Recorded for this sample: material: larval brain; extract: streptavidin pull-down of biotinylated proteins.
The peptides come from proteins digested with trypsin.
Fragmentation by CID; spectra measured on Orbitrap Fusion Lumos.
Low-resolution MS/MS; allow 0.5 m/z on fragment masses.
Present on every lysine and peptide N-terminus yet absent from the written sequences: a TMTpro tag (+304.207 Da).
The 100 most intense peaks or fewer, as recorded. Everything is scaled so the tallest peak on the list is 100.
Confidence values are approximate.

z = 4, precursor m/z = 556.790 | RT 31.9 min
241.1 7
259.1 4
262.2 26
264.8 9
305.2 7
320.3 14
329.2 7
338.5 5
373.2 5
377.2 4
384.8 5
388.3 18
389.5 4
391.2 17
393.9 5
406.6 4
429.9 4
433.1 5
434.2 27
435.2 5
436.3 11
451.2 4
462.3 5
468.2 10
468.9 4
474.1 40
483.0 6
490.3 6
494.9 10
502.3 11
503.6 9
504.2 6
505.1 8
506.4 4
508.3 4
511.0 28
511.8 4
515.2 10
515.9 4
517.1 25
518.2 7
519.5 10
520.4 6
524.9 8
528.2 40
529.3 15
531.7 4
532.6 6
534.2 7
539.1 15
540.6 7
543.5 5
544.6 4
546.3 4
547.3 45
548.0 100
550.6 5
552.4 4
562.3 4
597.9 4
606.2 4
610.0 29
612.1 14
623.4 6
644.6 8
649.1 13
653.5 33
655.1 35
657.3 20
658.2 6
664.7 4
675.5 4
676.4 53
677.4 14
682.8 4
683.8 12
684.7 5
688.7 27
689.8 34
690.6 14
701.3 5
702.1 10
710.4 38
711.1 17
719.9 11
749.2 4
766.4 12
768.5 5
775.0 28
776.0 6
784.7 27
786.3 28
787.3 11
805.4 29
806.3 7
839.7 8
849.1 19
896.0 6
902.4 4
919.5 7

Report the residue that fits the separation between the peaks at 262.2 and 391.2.
Taking the difference yields 129.0, in agreement with glutamate (E), residue mass 129.0.

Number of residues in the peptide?
Number of residues: 13.

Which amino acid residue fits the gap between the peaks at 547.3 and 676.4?
It works out to 129.1, which fits glutamate (E) (residue mass 129.0).

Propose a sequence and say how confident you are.
EIEENSKEEHESR, probability 0.99

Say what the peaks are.
262.2 [y2], 264.8 [y4 2+], 373.2 [y3-H2O], 391.2 [y3], 434.2 [b1], 435.2 [b1 M+1], 474.1 [y9 3+], 494.9 [b6-H2O 2+], 528.2 [y4], 547.3 [b2], 610.0 [y7 2+], 653.5 [y8 2+], 655.1 [b11 3+], 657.3 [y5], 658.2 [y5 M+1], 676.4 [b3], 677.4 [b3 M+1], 710.4 [y9 2+], 719.9 [b7 2+], 775.0 [y10 2+], 784.7 [b8 2+], 786.3 [y6], 787.3 [y6 M+1], 805.4 [b4], 806.3 [b4 M+1], 849.1 [b9 2+], 902.4 [b5-NH3], 919.5 [b5]

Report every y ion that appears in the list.
y2, y3, y4, y5, y6, y7, y8, y9 and y10.

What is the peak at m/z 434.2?
m/z 434.2 is assigned as b1, that is, the first residue (E), charge 1+.

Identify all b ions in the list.
b1, b2, b3, b4, b5, b7, b8, b9 and b11.

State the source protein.
Ciz1 zinc finger protein, isoform A (Ciz1, Q9VT61), residues 526 to 538.